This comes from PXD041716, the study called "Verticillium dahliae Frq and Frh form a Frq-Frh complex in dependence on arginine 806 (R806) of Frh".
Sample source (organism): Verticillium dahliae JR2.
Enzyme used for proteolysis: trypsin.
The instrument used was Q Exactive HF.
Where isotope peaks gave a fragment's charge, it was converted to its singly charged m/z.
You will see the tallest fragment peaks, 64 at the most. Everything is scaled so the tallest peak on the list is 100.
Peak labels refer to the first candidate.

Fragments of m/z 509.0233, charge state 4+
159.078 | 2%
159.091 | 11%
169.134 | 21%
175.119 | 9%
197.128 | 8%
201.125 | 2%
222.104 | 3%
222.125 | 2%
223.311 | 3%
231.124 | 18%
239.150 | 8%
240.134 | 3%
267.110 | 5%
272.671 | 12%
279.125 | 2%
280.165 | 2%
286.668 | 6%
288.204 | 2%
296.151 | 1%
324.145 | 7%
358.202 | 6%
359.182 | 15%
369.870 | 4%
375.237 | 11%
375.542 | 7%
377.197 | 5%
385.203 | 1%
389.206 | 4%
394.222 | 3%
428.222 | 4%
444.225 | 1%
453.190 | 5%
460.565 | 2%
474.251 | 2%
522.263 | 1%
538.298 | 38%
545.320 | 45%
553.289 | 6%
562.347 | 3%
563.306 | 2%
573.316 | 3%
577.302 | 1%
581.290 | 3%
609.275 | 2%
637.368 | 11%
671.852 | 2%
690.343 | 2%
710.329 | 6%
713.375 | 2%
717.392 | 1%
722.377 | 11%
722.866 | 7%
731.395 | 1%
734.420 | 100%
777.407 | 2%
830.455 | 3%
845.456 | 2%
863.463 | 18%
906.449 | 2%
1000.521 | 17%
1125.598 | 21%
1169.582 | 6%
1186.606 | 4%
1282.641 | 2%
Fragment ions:
159.078	int TG
159.091	imm W
169.134	int PV-CO
175.119	y1
197.128	int PV
201.125	int VT
239.150	b2-H2O
240.134	b2-NH3
267.110	int HE
286.668	b5-H2O(2+)
288.204	y2
296.151	int WH-CO
324.145	int WH
375.237	y3
377.197	b3-NH3
394.222	b3
444.225	int TGVW
453.190	int WHE
474.251	b4-NH3
538.298	y4
573.316	b5-NH3
577.302	b10-NH3(2+)
637.368	y5
671.852	y11(2+)
690.343	b12-NH3(2+)
713.375	y12-H2O(2+)
717.392	y6-NH3
722.377	y12(2+)
731.395	b7-NH3
734.420	y6
830.455	b8-NH3
845.456	y7-H2O
863.463	y7
1000.521	y8
1169.582	y9-NH3
1186.606	y9
1282.641	b11-NH3
Interpretation: QKHPVTGVWHEPVYSLR
Probability correct: 0.99
PTMs: none; Formula: C94H141N27O24; Error: -0.1 ppm; Share of listed intensity explained: 65%; Bonds covered: 12 of 16; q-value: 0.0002; From protein: Large ribosomal subunit protein mL59 domain-containing protein (BJF96_g4734, A0A2J8F0F5); Position in protein: 55-71; Taxon: Verticillium dahliae; Observed mass: 2032.064 Da